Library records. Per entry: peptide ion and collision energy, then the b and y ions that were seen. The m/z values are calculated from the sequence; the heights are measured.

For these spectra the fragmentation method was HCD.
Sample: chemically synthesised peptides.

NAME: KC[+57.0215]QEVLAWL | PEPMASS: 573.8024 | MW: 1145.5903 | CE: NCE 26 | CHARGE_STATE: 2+
#m/z (Th)	RA	annotation
132.10	89	y1
289.13	6	b2
318.18	278	y2
323.15	15	b5^2
379.70	42	b6^2
389.22	29	y3
415.22	54	b7^2
417.19	6	b3
502.30	17	y4
508.26	46	b8^2
546.23	22	b4
645.30	118	b5
758.39	225	b6
829.42	999	b7
1015.50	143	b8

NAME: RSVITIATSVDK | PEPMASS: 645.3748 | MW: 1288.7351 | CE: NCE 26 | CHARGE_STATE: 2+
#m/z (Th)	RA	annotation
147.11	684	y1
262.14	885	y2
335.72	39	b6^2
361.21	202	y3
371.23	143	b7^2
448.24	265	y4
456.29	96	b4
549.29	228	y5
557.34	80	b5
620.33	293	y6
670.42	309	b6
733.41	53	y7
741.46	450	b7
834.46	114	y8
842.51	302	b8
929.54	325	b9
947.54	38	y9
1028.61	844	b10
1133.64	117	y11
1143.64	999	b11

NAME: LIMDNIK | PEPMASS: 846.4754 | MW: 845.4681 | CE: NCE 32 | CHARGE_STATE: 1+
#m/z (Th)	RA	annotation
227.18	224	b2
374.24	706	y3
489.27	671	y4
587.29	950	b5
620.31	821	y5
700.37	999	b6

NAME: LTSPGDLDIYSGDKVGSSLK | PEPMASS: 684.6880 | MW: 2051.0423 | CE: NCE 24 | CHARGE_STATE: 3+
#m/z (Th)	RA	annotation
147.11	31	y1
215.14	480	b2
260.20	11	y2
302.17	33	b3
347.23	9	y3
359.73	13	y7^2
399.22	7	b4
434.26	6	y4
445.75	9	y9^2
489.27	23	y10^2
491.28	33	y5
570.80	39	y11^2
590.35	22	y6
627.34	51	y12^2
684.85	307	y13^2
718.45	16	y7
741.40	70	y14^2
781.39	9	b15^2
798.91	68	y15^2
827.42	189	y16^2
875.95	996	y17^2
890.49	21	y9
912.47	8	b9
919.46	999	y18^2
969.99	174	y19^2
977.53	34	y10
1140.59	47	y11
1253.67	17	y12
1368.70	11	y13

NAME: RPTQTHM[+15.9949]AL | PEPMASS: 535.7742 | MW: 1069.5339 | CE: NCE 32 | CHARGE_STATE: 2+
#m/z (Th)	RA	annotation
132.10	24	y1
203.14	32	y2
254.16	27	b2
350.17	100	y3
355.21	13	b3
361.19	890	b6^2
434.71	999	b7^2
470.23	400	b8^2
483.27	68	b4
487.23	40	y4
584.32	213	b5
588.28	14	y5
721.37	453	b6
868.41	11	b7
914.44	14	y8

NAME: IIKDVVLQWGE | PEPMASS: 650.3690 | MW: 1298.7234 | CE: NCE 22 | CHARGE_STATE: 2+
#m/z (Th)	RA	annotation
148.06	118	y1
205.08	298	y2
227.18	147	b2
355.27	24	b3
391.16	845	y3
455.29	63	b8^2
470.30	39	b4
519.22	493	y4
537.28	20	y9^2
548.33	197	b9^2
569.37	289	b5
576.84	187	b10^2
593.83	30	y10^2
632.30	534	y5
668.43	695	b6
731.37	202	y6
781.52	619	b7
830.44	18	y7
909.58	999	b8
945.47	55	y8
1073.56	372	y9
1095.66	278	b9
1152.68	79	b10
1186.65	39	y10

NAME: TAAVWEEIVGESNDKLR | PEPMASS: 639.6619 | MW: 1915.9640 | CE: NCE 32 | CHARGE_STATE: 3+
#m/z (Th)	RA	annotation
173.09	908	b2
175.12	365	y1
244.13	999	b3
288.20	64	y2
343.20	129	b4
416.30	123	y3
431.22	191	y7^2
459.74	134	y8^2
509.27	245	y9^2
529.28	58	b5
565.81	114	y10^2
630.33	404	y11^2
658.32	45	b6
694.85	260	y12^2
732.40	327	y6
787.89	546	y13^2
837.43	348	y14^2
861.44	160	y7
872.95	161	y15^2
900.45	34	b8
918.46	982	y8
999.51	36	b9
1017.53	653	y9
1130.62	186	y10
1259.66	138	y11
1388.70	87	y12

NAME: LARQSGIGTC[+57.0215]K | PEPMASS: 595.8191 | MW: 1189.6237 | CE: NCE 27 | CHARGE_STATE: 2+
#m/z (Th)	RA	annotation
147.11	475	y1
185.13	38	b2
307.14	999	y2
341.23	181	b3
408.19	201	y3
442.75	106	b9^2
465.21	745	y4
469.29	60	b4
503.76	125	y9^2
522.77	106	b10^2
539.28	233	y10^2
556.32	163	b5
578.30	497	y5
613.34	213	b6
635.32	133	y6
722.35	130	y7
726.43	859	b7
783.45	477	b8
850.41	155	y8
884.49	820	b9
1044.53	498	b10

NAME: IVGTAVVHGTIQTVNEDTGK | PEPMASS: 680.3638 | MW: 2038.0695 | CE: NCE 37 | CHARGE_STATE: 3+
#m/z (Th)	RA	annotation
147.11	999	y1
204.13	478	y2
213.16	869	b2
270.18	172	b3
305.18	824	y3
420.21	365	y4
442.27	107	b5
496.24	287	y9^2
549.25	238	y5
663.29	665	y6
700.34	317	y13^2
762.36	240	y7
863.41	391	y8
963.50	233	y19^2
1205.60	226	y11
1262.62	463	y12

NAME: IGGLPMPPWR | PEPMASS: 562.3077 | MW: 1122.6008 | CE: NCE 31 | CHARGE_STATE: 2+
#m/z (Th)	RA	annotation
171.11	44	b2
175.12	42	y1
228.13	410	b3
341.22	46	b4
392.20	147	y6^2
458.25	15	y3
555.30	268	y4
686.34	47	y5
783.40	999	y6
953.50	49	y8
1010.52	100	y9

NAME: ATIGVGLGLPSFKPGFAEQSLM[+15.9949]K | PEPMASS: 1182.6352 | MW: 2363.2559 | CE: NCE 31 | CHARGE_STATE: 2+
#m/z (Th)	RA	annotation
147.11	68	y1
173.09	94	b2
286.18	40	b3
294.15	446	y2
343.20	651	b4
407.23	151	y3
442.27	222	b5
494.26	194	y4
499.29	203	b6
612.37	121	b7
622.32	99	y5
626.32	22	y11^2
669.39	484	b8
751.37	105	y6
782.48	271	b9
791.90	237	y14^2
822.40	100	y7
848.44	53	y15^2
876.95	109	y16^2
933.50	70	y17^2
962.01	219	y18^2
966.56	28	b11
969.47	34	y8
979.52	54	b20^2
1011.54	34	y19^2
1026.49	71	y9
1040.05	116	y20^2
1096.59	68	y21^2
1123.55	901	y10
1241.73	24	b13
1251.64	182	y11
1398.71	61	y12
1485.74	85	y13
1582.79	999	y14
1613.91	34	b17
1695.88	66	y15
1752.90	164	y16
1871.01	26	b19
1923.00	79	y18